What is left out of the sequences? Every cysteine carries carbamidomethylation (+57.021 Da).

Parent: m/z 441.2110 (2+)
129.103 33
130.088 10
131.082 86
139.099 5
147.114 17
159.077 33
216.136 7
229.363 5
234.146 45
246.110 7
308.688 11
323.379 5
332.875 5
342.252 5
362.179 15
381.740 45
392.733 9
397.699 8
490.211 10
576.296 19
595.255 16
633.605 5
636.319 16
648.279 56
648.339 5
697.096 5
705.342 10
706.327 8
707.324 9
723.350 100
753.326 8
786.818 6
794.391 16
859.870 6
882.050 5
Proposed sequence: SASMRDSK (confidence 99%)
Monoisotopic mass: 880.4073 Da
Share of listed intensity explained: 73%
Bonds covered: 5 of 7
Observed mass: 880.407 Da
Residues whose order the peaks leave open: M4-D6
Peak annotations: 147.114 is y1, 234.146 is y2, 636.319 is y5, 723.350 is y6, 362.179 is y6²⁺, 794.391 is y7, 397.699 is y7²⁺, 159.077 is b2, 246.110 is b3, 648.279 is b6, 129.103 is y1-H2O, 130.088 is y1-NH3, 216.136 is y2-H2O, 705.342 is y6-H2O, 706.327 is y6-NH3, 131.082 is a2, 490.211 is internal SMRD

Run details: The sample under study is from Trichoplusia ni. Conditions of this sample: strain: High Five cells; material: purified recombinant human UBR4/KCMF1/CALM1 complex with copurified insect proteins; extract: HisTrap affinity and size-exclusion purification. Proteolysis was carried out with trypsin. Spectra from Orbitrap Exploris 480, fragmentation method HCD.